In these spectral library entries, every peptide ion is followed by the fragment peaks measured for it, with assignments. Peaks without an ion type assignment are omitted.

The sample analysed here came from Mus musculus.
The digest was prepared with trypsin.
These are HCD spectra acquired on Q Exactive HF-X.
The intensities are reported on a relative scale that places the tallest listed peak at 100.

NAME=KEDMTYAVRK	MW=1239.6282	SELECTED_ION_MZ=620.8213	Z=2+
mass/charge & Rel. Int. & label \\
129.102 & 100 & y1-H2O \\
240.134 & 22 & b2-H2O \\
373.171 & 10 & b3 \\
473.322 & 10 & y4 \\
556.776 & 38 & y9++ \\
612.307 & 28 & p-NH3++ \\
737.431 & 16 & y6 \\
868.471 & 15 & y7 \\
983.498 & 30 & y8 \\
1112.540 & 29 & y9 \\
END
Chance of being right: 99%

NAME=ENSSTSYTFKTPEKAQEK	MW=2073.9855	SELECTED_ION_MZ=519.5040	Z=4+
mass/charge & Rel. Int. & label \\
147.113 & 20 & y1 \\
161.092 & 25 & ST-CO internal \\
171.077 & 21 & ST-H2O internal \\
189.087 & 20 & ST internal \\
226.082 & 54 & b2-H2O \\
404.221 & 13 & y3 \\
415.225 & 29 & y7++ \\
465.750 & 16 & y8++ \\
475.249 & 32 & y4 \\
603.336 & 50 & y5 \\
653.853 & 62 & y11++ \\
735.384 & 47 & y12++ \\
778.901 & 45 & y13++ \\
829.437 & 100 & y7 \\
912.481 & 11 & y8-H2O \\
913.463 & 6 & y8-NH3 \\
930.491 & 43 & y8 \\
1058.587 & 13 & y9 \\
1205.637 & 5 & y10 \\
END
Chance of being right: 99%